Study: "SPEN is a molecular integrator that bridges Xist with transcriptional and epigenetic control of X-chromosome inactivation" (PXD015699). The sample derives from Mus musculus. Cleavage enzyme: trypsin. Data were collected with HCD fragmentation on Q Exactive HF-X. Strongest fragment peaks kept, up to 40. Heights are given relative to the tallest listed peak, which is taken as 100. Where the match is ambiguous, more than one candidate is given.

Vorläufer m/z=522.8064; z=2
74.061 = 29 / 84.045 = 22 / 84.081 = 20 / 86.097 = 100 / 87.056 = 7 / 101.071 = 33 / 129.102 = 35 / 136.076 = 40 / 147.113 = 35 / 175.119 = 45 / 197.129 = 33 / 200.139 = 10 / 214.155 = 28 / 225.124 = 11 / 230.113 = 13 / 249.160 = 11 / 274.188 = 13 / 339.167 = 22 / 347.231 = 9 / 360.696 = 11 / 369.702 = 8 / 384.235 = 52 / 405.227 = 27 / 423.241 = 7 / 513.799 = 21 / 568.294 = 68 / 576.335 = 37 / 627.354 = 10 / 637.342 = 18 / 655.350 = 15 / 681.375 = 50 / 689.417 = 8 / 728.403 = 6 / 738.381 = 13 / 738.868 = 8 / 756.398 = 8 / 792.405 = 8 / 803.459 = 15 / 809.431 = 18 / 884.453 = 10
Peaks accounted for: y1 (147.113) | y3 (347.231) | y5 (576.335) | y6 (689.417) | y7 (803.459) | y1-H2O (129.102) | b2-NH3 (225.124) | b3-NH3 (339.167) | a1 (101.071) | a2 (214.155) | precursor-H2O++ (513.799) | imm. T (74.061) | imm. Q-NH3 (84.045) | imm. K-NH3 (84.081) | imm. L/I (86.097) | imm. N (87.056)
Peptide call: QLNITQSIK
Probability: 99%
PTMs: none | Precursor error: +0.7 ppm | Bond coverage: 5 of 8 | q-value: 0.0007 | Protein match: PHD finger protein 3 (Phf3, B2RQG2) | Location: 438-446 | Measured neutral mass: 1043.598 Da | Residues whose order the peaks leave open: Q1-L2, T5-Q6, S7-I8